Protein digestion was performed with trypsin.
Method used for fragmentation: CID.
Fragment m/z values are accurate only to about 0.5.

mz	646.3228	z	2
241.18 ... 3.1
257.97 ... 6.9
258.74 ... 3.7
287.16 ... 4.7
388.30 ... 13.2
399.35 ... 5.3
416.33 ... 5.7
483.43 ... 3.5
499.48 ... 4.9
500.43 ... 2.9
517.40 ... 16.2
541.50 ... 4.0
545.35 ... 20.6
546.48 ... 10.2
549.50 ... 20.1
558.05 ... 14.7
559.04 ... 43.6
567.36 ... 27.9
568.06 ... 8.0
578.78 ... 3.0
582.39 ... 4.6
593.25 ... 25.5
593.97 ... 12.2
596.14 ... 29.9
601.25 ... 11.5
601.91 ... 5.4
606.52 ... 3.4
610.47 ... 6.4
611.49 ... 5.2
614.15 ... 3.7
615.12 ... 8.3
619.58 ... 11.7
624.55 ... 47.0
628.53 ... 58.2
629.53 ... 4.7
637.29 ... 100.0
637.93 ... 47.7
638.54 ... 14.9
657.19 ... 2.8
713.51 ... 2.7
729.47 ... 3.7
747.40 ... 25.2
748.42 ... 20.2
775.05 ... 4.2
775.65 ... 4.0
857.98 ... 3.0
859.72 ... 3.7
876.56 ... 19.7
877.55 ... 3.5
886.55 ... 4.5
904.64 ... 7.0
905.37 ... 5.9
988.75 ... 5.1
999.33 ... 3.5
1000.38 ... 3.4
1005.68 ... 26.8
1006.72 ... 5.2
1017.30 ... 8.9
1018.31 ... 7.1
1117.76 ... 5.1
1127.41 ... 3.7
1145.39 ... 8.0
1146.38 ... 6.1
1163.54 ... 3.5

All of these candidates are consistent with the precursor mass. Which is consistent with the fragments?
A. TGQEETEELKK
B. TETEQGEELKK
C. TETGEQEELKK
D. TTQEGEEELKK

Option A, TGQEETEELKK.

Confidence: 0.99
Annotation:
| m/z | ion |
|---|---|
| 287.16 | b3 |
| 388.30 | y3 |
| 399.35 | b4-NH3 |
| 416.33 | b4 |
| 499.48 | y4-H2O |
| 517.40 | y4 |
| 545.35 | b5 |
| 567.36 | y9++ |
| 596.14 | y10++ |
| 637.29 | p-H2O++ |
| 729.47 | y6-H2O |
| 747.40 | y6 |
| 876.56 | y7 |
| 877.55 | y7 isotope |
| 999.33 | b9-H2O |
| 1005.68 | y8 |
| 1006.72 | y8 isotope |
| 1017.30 | b9 |
| 1018.31 | b9 isotope |
| 1127.41 | b10-H2O |
| 1145.39 | b10 |
| 1146.38 | b10 isotope |